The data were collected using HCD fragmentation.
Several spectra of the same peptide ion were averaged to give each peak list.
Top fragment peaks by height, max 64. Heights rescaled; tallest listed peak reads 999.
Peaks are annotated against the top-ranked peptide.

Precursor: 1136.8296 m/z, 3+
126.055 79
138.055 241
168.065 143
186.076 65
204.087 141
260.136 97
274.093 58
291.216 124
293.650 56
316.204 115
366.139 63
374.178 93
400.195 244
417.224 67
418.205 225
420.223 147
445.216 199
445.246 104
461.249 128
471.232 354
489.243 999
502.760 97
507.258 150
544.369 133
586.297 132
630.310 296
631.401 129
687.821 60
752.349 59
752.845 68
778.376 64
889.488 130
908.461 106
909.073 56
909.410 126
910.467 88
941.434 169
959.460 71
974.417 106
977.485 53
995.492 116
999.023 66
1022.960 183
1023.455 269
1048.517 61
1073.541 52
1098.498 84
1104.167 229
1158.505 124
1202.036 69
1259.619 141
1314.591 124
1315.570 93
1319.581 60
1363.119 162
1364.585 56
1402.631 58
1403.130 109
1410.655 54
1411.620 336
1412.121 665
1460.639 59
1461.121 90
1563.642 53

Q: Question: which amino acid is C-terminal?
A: The residue is lysine (K).

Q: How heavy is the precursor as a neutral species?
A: First m/z − 1.00728, then × 3: 3407.467 Da.

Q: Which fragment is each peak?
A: 291.216 = y1 +K[+144.1021], 544.369 = y3 +PR, 631.401 = y4 +S, 316.204 = y4^2, 889.488 = y6 +EE, 445.246 = y6^2, 502.760 = y7^2 +D, 1460.639 = y25^2, 260.136 = b1 +[+144.1021]-D, 418.205 = b3 +GT, 489.243 = b4 +A, 586.297 = b5 +P, 908.461 = b8 +PPQ, 995.492 = b9 +S, 1073.541 = y8-98, 1259.619 = y9-98, 630.310 = y9-98^2, 687.821 = y10-98^2, 752.349 = y11-98^2, 974.417 = y16-98^2, 1022.960 = y17-98^2, 1158.505 = y20-98^2, 1202.036 = y21-98^2, 1314.591 = y23-98^2, 1363.119 = y24-98^2, 400.195 = b3-18, 471.232 = b4-18, 977.485 = b9-18, 461.249 = a4, 1104.167 = precursor-98^3, 420.223 = internal-PPPQ, 507.258 = internal-PPPQS, 752.845 = y11-98^2 M+1, 1023.455 = y17-98^2 M+1, 1461.121 = y25^2 M+1

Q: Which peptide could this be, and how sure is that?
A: {"[+144.1021]-DGTAPPPQSPSSPGSGQDEDWS[+79.9663]DEESPRK[+144.1021]": "near certain, 99%"}

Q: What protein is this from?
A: Protein kinase C and casein kinase II substrate protein 3 (Pacsin3, Q99JB8), residues 333 to 361.

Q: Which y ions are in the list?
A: y1, y3, y4, y6, y7 and y25.